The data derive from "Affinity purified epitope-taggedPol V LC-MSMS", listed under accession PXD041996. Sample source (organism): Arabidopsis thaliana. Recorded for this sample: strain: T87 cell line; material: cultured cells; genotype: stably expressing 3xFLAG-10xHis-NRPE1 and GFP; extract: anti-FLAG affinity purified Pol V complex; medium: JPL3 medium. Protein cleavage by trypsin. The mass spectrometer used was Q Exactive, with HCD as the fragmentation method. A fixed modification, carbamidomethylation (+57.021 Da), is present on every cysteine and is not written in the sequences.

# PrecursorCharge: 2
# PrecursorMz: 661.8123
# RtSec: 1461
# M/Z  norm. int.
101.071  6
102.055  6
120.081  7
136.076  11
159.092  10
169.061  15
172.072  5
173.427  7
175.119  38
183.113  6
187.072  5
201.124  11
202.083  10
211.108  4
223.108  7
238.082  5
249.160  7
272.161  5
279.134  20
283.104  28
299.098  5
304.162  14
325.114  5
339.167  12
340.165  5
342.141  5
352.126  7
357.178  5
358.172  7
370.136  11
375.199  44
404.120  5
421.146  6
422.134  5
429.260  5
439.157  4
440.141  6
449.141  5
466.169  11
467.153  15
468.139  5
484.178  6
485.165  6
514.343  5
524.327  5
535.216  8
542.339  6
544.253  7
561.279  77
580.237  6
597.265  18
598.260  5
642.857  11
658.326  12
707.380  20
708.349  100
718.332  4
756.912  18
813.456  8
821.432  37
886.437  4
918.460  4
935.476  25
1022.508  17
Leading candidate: EGNSNLFWAER
Confidence in the match: very strong, 99%
Formula: C58H83N17O19 | Calculated mass: 1321.6051 Da | Precursor mass error: +3.7 ppm | Observed mass: 1321.610 Da
Annotation:
mz,ion
102.055,a1
120.081,imm(F)
159.092,imm(W)
169.061,b2-18
172.072,internal GN
175.119,y1
187.072,b2
202.083,internal NS
283.104,b3-18
304.162,y2
358.172,y3-17
370.136,b4-18
375.199,y3
484.178,b5-18
485.165,b5-17
544.253,y4-17
561.279,y4
597.265,b6-18
708.349,y5
821.432,y6
935.476,y7
1022.508,y8